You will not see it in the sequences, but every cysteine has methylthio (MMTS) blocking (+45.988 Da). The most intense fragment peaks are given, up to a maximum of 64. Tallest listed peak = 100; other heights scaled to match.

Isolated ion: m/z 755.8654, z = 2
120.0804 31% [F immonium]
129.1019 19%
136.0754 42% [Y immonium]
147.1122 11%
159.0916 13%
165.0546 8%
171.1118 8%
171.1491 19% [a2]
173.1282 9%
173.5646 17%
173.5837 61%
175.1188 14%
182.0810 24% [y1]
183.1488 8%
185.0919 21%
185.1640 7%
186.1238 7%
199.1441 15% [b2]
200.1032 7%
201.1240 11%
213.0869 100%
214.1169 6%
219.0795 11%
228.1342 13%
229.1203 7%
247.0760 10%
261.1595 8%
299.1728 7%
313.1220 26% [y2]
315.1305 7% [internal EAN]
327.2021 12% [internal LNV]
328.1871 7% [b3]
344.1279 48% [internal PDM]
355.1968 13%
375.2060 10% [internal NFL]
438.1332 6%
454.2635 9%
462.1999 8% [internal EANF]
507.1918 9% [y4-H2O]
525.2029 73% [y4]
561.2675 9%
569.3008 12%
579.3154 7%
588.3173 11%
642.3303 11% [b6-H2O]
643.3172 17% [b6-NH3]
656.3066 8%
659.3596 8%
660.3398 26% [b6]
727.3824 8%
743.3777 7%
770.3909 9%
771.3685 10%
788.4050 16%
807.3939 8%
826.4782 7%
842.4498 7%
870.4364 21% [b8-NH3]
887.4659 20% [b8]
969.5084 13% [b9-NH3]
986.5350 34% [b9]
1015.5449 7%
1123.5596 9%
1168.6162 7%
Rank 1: VVEANFLNVPDMY
P(correct): 0.99
Calculated monoisotopic mass: 1509.7174 Da; Mass error: -0.7 ppm; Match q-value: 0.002; From protein: Carbonic anhydrase 6 (Car6, Q80YB7); Position in protein: 280-292; Species: Mus musculus; Precursor neutral mass: 1509.716 Da

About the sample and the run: Material from Mus musculus was analysed. For digestion, trypsin was used. Mass spectrometer Orbitrap Fusion ETD, fragmentation HCD.